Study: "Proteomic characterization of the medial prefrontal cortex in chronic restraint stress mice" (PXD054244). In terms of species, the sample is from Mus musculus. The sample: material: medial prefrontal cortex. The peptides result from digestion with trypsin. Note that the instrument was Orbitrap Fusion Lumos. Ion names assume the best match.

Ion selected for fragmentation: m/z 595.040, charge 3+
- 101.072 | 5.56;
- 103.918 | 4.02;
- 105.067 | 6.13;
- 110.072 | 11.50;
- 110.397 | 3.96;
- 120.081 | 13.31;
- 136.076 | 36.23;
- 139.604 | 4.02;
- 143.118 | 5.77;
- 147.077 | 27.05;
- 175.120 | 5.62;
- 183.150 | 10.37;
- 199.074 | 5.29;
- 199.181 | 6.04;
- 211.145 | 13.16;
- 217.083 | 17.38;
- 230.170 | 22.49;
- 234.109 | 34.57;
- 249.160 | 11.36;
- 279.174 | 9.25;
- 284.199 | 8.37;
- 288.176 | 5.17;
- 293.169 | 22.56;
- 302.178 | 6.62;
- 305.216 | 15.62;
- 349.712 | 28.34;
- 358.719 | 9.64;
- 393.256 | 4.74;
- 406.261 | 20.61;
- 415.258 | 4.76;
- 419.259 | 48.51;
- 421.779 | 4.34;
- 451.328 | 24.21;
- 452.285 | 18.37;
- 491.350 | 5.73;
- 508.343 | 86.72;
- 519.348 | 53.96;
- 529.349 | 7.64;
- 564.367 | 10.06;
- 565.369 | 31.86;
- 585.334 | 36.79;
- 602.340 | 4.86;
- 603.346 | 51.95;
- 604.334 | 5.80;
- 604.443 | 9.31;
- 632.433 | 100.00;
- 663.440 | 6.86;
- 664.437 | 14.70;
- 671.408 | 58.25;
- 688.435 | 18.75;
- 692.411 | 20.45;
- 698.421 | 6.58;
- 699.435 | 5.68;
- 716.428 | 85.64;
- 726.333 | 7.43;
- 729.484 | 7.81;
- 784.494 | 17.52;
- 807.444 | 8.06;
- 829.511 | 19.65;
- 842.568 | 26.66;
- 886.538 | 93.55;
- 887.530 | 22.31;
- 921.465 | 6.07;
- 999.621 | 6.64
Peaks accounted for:
136.076	imm Y
284.199	LLG internal
305.216	intact tag
419.259	b1
451.328	y1
508.343	y2
585.334	b3-H2O
603.346	b3
671.408	y3
688.435	a4
698.421	b4-H2O
716.428	b4
784.494	y4
829.511	b5
886.538	b6
999.621	b7
Proposed sequence: [+304.2071]-NPSLLGILYGK[+304.2071]
Conf.: 0.99
Could also be: none
Modified residues: a TMTpro tag on the N-terminus and a TMTpro tag on K11
Monoisotopic mass: 1782.0901 Da
Explained intensity: 47%
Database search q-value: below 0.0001
Protein's organism: Mus musculus